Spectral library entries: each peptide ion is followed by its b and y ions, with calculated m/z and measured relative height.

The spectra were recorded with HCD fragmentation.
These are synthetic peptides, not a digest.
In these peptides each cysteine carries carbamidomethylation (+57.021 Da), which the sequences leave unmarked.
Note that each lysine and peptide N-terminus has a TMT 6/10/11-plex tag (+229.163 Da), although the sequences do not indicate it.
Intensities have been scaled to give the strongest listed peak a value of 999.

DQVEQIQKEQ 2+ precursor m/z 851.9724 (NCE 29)
345.197 : 999 b1;
473.256 : 714 b2;
572.324 : 428 b3;
633.377 : 428 y3;
701.367 : 571 b4;
714.417 : 714 b8^2;
761.435 : 428 y4;
778.938 : 999 b9^2;
829.425 : 856 b5;
874.520 : 285 y5;
942.509 : 428 b6;
1002.578 : 285 y6;
1070.568 : 143 b7;
1131.621 : 285 y7;
1230.689 : 143 y8;
1358.748 : 143 y9

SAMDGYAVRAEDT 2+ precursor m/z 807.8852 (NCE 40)
120.066 : 60 y1;
235.092 : 40 y2;
317.202 : 579 b1;
388.239 : 509 b2;
519.280 : 310 b3;
590.803 : 180 b9^2;
634.307 : 999 b4;
690.342 : 100 y6;
690.843 : 120 b11^2;
691.328 : 989 b5;
748.356 : 370 b12^2;
761.379 : 60 y7;
854.392 : 789 b6;
924.442 : 60 y8;
925.429 : 689 b7;
981.464 : 749 y9;
1024.497 : 140 b8;
1096.491 : 60 y10;
1227.531 : 70 y11;
1298.568 : 60 y12

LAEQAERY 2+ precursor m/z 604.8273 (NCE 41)
182.081 : 120 y1;
338.182 : 380 y2;
343.254 : 490 b1;
414.291 : 509 b2;
467.225 : 50 y3;
514.290 : 70 b7^2;
538.262 : 100 y4;
543.334 : 999 b3;
666.321 : 290 y5;
671.393 : 859 b4;
742.430 : 430 b5;
795.363 : 90 y6;
866.400 : 320 y7;
871.472 : 350 b6

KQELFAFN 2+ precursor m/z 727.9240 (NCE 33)
133.061 : 70 y1;
280.129 : 110 y2;
351.166 : 10 y3;
479.310 : 340 b4^2;
552.845 : 719 b5^2;
587.428 : 40 b1;
588.363 : 999 b6^2;
661.897 : 290 b7^2;
715.487 : 10 b2;
844.529 : 30 b3;
957.613 : 40 b4;
1104.682 : 40 b5;
1175.719 : 40 b6

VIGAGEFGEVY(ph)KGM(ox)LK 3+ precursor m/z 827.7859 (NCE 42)
329.239 : 999 b1;
376.276 : 390 y1;
442.323 : 370 b2;
489.360 : 180 y2;
499.344 : 210 b3;
570.381 : 170 b4;
627.403 : 130 b5;
693.417 : 40 y4;
756.445 : 320 b6;
894.971 : 20 b12^2;
903.514 : 80 b7;
923.481 : 30 b13^2;
960.535 : 90 b8;
1089.578 : 140 b9;
1188.646 : 60 b10

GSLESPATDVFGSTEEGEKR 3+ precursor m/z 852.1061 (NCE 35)
175.119 : 230 y1;
266.692 : 290 y2^2;
287.192 : 140 b1;
331.213 : 20 y3^2;
359.724 : 180 y4^2;
374.224 : 200 b2;
424.245 : 150 y5^2;
487.308 : 270 b3;
488.767 : 20 y6^2;
532.377 : 170 y2;
539.291 : 50 y7^2;
582.807 : 40 y8^2;
611.317 : 100 y9^2;
616.350 : 779 b4;
684.852 : 170 y10^2;
703.382 : 999 b5;
718.441 : 190 y4;
734.386 : 370 y11^2;
791.899 : 40 y12^2;
800.435 : 20 b6;
842.423 : 70 y13^2;
847.484 : 130 y5;
871.472 : 230 b7;
877.942 : 20 y14^2;
926.468 : 190 y15^2;
969.984 : 110 y16^2;
972.520 : 60 b8;
976.526 : 100 y6;
1034.505 : 40 y17^2;
1077.574 : 100 y7;
1087.547 : 739 b9;
1164.606 : 130 y8;
1186.615 : 170 b10;
1190.600 : 90 b19^2;
1221.627 : 440 y9;
1333.684 : 70 b11;
1368.696 : 380 y10;
1467.764 : 120 y11;
1582.791 : 80 y12;
1683.839 : 60 y13;
1754.876 : 30 y14;
1851.929 : 80 y15

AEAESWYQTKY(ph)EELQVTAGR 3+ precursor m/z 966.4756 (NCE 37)
175.119 : 619 y1;
232.140 : 300 y2;
301.207 : 829 b1;
303.178 : 330 y3;
404.225 : 699 y4;
430.250 : 819 b2;
501.287 : 310 b3;
503.294 : 450 y5;
630.330 : 899 b4;
631.352 : 519 y6;
717.362 : 999 b5;
744.436 : 579 y7;
826.938 : 410 b10^2;
852.432 : 280 y12^2;
873.479 : 340 y8;
903.441 : 559 b6;
948.453 : 210 b11^2;
997.993 : 220 y14^2;
1002.521 : 210 y9;
1012.974 : 200 b12^2;
1066.504 : 430 b7;
1077.495 : 400 b13^2;
1134.037 : 240 b14^2;
1134.549 : 320 y16^2;
1194.563 : 310 b8;
1198.067 : 400 b15^2;
1245.551 : 200 y10;
1362.154 : 190 b19^2